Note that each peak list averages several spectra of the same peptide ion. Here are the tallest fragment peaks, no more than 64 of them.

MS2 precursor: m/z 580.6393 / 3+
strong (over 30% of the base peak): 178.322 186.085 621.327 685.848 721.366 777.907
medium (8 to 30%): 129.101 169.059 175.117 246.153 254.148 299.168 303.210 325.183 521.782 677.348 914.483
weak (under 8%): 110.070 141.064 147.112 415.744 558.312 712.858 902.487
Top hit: ANLAEAQPDREIEKR
Match probability: 99%
Modifications: none; Elemental formula: C72H122N24O26; Calculated monoisotopic mass: 1738.8962 Da; Backbone bonds with an ion: 8 of 14; Source protein: Glycine--tRNA ligase beta subunit (glyS, P00961); Taxon: Escherichia coli
Peak labels: 721.366 -> y12²⁺, 685.848 -> y11²⁺, 186.085 -> b2, 777.907 -> y13²⁺, 621.327 -> y10²⁺, 175.117 -> y1, 299.168 -> b3, 303.210 -> y2, 521.782 -> y8²⁺, 169.059 -> b2-NH3, 712.858 -> y12-NH3²⁺, 415.744 -> y6²⁺

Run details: Material from Escherichia coli was analysed. Fragmentation method: HCD.